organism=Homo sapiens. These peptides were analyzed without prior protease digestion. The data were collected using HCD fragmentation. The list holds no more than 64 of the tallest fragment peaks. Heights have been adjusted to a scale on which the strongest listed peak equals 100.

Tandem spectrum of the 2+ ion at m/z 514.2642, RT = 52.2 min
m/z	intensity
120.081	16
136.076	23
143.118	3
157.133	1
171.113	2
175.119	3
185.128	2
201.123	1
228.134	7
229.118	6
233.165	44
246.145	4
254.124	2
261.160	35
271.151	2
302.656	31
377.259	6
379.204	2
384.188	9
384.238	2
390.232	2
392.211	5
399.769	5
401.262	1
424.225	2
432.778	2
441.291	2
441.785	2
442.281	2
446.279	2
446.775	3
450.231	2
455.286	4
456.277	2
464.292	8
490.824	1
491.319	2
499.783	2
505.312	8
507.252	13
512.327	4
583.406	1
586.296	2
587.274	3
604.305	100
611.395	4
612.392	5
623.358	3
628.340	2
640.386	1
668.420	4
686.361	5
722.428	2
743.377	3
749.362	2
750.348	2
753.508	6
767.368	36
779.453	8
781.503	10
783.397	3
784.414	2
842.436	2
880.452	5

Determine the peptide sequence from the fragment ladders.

Precursor m/z 514.2642, charge 2+, neutral mass 1026.514 Da.

y ions: C-terminus first, starting mass water plus a proton (19.018):
y1 175.119: +156.101 = R
y(n) 450.231: +275.112 = a gap that could be F + Q, or K + M(+15.99), or M(+15.99) + Q
y(n) 507.252: +57.021 = G
y(n) 604.305: +97.053 = P
y(n) 767.368: +163.063 = Y
y(n) 880.452: +113.084 = L/I
End of the y ladder to MH+: 147.07 = F

b series, reading in from the N-terminus, initial value a proton (1.007):
b2 261.160: +260.153 = a gap that could be F + L/I
b3 424.225: +163.065 = Y

Reading, N- to C-terminus: FLYPG[275.112]R (unresolved stretches are given as masses). L = Leu or Ile.

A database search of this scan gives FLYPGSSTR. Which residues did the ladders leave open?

The gap of 275.112 is SST, calculated 275.112.
Its calculated mass is 1026.513 Da, and the precursor gives 1026.514.

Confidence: 99%
Assignments: y1 175.12, y4 450.23, y5 507.25, y6 604.31, y6++ 302.66, y7 767.37, y7++ 384.19, y8 880.45, b2 261.16, b3 424.23, y6-H2O 586.30, y6-NH3 587.27, y7-H2O 749.36, y7-NH3 750.35, a2 233.17, imm(F) 120.08, imm(Y) 136.08